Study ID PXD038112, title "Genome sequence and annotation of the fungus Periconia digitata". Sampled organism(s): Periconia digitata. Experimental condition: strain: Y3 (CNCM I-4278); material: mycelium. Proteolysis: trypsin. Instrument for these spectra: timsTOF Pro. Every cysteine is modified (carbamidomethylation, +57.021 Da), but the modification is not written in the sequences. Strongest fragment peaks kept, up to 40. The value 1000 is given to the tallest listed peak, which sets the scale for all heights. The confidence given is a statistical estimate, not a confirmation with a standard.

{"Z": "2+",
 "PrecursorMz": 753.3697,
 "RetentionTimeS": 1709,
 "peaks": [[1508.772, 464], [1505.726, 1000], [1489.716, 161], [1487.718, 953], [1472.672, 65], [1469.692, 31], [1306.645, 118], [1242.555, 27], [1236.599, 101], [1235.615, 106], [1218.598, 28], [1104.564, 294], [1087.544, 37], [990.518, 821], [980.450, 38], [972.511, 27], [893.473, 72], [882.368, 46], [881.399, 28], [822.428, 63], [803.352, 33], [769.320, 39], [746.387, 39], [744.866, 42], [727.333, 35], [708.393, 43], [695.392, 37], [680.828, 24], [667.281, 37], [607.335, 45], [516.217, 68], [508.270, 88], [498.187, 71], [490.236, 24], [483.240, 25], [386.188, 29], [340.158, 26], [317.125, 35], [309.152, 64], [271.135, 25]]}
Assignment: QAAMNPANTVFDVK - 99%
PTMs: none | Chemical formula: C65H104N18O21S | Precursor error: -6.3 ppm | Share of listed intensity explained: 59% | Bonds covered: 9 of 13 | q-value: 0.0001 | Measured neutral mass: 1504.725 Da | Order taken from the database: Q1-A2, F11-K14
Ions assigned:
mz,ion
1505.73,precursor
990.52,y9
1104.56,y10
1306.65,y12
1235.62,y11
508.27,y4
893.47,y8
516.22,b5
822.43,y7
882.37,b9-NH3
607.34,y5
708.39,y6
744.87,precursor-NH3²⁺
980.45,b10-H2O
1087.54,y10-NH3
667.28,b7-NH3
317.13,int. AMN
881.40,b9-H2O
1218.60,y11-NH3
972.51,y9-H2O
1242.56,b12-H2O
271.14,b3
680.83,y13-NH3²⁺